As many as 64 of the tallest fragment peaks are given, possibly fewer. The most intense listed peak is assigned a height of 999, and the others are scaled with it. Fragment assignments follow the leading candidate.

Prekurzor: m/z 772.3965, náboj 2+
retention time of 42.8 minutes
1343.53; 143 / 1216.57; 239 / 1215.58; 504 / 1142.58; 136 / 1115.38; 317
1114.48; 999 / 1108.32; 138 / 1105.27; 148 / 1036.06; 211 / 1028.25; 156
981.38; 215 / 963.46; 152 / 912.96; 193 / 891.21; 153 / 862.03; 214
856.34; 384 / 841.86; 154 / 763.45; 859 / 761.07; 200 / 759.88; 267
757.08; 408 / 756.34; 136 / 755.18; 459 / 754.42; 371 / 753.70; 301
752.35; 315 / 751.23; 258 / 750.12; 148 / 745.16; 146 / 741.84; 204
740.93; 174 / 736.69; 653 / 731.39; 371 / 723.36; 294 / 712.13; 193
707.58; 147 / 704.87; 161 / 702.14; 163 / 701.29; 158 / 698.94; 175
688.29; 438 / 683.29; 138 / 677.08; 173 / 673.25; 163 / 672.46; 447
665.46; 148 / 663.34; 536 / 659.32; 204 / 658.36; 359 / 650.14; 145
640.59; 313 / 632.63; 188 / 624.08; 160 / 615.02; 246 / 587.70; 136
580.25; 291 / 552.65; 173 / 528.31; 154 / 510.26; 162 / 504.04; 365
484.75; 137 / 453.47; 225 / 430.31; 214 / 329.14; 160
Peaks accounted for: y4+ (504.04), y6+ (688.29), y10+ (1114.48), y11+ (1215.58), y12+ (1343.53), y12++ (672.46), y13++ (736.69), b3+ (329.14), b8+ (856.34), b7-H2O+ (751.23), parent-H2O++ (763.45), y10+ isotope (1115.38), y11+ isotope (1216.57)
Matches:
1) AEQTPELSALDLEK (90%)
Modifications: none
Elemental formula: C66H110N16O26
Explained intensity: 35%
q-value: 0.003
Neutral mass: 1542.778 Da
Residues the ladder does not order: P5-S8, A9-L10, D11-K14

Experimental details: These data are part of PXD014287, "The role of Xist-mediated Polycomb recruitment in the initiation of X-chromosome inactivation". The sample was prepared from Mus musculus. The sample: strain: male embryonic stem cells, Xist-TetOP; material: differentiating embryonic stem cells; treatment: doxycycline (Xist induction); dose: 1.5 µg/ml; time: day 3 of differentiation; medium: LIF withdrawal differentiation medium (DMEM, 10% FBS); extract: Xist ChIRP pull-down, SDS-PAGE separated. Protease for the digest: trypsin. Tandem mass spectra were obtained on LTQ Orbitrap Velos. Fragment m/z values are accurate only to about 0.5.